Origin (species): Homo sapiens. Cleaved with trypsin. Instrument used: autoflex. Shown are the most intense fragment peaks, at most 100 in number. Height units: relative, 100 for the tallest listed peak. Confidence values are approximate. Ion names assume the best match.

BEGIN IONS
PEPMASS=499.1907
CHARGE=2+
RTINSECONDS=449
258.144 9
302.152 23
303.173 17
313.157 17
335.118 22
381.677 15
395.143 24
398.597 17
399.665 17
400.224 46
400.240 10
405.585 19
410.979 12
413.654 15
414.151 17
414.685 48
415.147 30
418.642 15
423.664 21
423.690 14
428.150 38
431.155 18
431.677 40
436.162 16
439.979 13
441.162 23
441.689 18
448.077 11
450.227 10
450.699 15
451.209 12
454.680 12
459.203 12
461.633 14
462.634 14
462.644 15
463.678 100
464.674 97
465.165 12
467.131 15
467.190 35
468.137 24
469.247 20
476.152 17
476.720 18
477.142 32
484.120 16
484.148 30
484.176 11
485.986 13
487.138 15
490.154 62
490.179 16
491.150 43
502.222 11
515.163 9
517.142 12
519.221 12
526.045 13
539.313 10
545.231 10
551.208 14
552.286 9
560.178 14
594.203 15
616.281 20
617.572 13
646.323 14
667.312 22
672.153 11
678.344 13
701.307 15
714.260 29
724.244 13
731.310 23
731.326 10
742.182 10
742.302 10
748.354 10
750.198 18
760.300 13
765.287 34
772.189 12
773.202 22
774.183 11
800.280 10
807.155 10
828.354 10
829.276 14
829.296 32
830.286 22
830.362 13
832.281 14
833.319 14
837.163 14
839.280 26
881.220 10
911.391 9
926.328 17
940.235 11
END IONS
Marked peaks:
303.173,y2 +QR
400.224,y3 +P
714.260,y5 +M[+15.9949]S[+79.9663]
829.296,y6 +D
415.147,y6^2
926.328,y7 +P
463.678,y7^2
431.155,b4
469.247,y4-98
616.281,y5-98
731.310,y6-98
765.287,y6-64
828.354,y7-98
414.685,y7-98^2
431.677,y7-64^2
467.190,p-64^2
490.179,p-18^2
Candidate: APDM[+15.9949]S[+79.9663]PQR
How sure: firm
Chemical formula: C36H61N12O17PS; Theoretical neutral mass: 996.3736 Da; Precursor error: -6.8 ppm; Bonds covered: 6 of 7; Protein match: RBBP8 N-terminal-like protein (RBBP8NL, Q8NC74); Location: 206-213; Protein's organism: Homo sapiens; Measured neutral mass: 996.367 Da